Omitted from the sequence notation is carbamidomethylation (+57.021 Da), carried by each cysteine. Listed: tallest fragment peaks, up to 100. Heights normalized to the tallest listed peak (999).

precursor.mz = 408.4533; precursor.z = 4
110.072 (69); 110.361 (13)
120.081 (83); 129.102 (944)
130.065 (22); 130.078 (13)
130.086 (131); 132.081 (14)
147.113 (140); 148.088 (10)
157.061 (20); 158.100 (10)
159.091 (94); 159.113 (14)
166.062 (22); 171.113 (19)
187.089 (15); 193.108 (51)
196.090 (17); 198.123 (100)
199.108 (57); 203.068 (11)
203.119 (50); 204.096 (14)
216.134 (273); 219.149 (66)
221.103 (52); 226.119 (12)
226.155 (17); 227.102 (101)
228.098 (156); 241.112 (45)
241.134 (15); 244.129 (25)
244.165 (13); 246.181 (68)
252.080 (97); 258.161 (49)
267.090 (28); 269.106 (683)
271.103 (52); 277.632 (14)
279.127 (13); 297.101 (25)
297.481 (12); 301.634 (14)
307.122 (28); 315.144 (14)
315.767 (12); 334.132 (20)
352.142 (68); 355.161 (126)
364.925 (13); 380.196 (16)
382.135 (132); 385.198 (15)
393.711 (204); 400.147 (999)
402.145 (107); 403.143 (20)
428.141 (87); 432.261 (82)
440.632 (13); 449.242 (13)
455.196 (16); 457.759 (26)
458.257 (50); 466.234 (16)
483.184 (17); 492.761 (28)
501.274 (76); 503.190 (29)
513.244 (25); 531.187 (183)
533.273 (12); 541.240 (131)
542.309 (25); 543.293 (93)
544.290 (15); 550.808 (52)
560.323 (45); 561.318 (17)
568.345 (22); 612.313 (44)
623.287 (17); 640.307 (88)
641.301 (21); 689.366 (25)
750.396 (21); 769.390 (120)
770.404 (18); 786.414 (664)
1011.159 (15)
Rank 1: MHMMVSKPEQWVK (high, 99%)
Monoisotopic mass: 1629.7830 Da | Share of listed intensity explained: 77% | Residues the ladder does not order: M1-H2
Identified fragments: 147.11 (y1); 246.18 (y2); 432.26 (y3); 560.32 (y4); 689.37 (y5); 786.41 (y6); 393.71 (y6++); 457.76 (y7++); 501.27 (y8++); 550.81 (y9++); 269.11 (b2); 400.15 (b3); 531.19 (b4); 129.10 (y1-H2O); 130.09 (y1-NH3); 542.31 (y4-H2O); 543.29 (y4-NH3); 769.39 (y6-NH3); 385.20 (y6-NH3++); 449.24 (y7-NH3++); 492.76 (y8-NH3++); 382.14 (b3-H2O); 241.11 (a2); 503.19 (a4); 198.12 (int SK-H2O); 199.11 (int PE-CO); 216.13 (int SK); 226.16 (int KP); 227.10 (int PE); 315.14 (int QW); 355.16 (int PEQ); 541.24 (int PEQW); 640.31 (int PEQWV); 110.07 (Imm-H); 159.09 (Imm-W)

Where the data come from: Source organism: Homo sapiens. Fragmentation mode: HCD.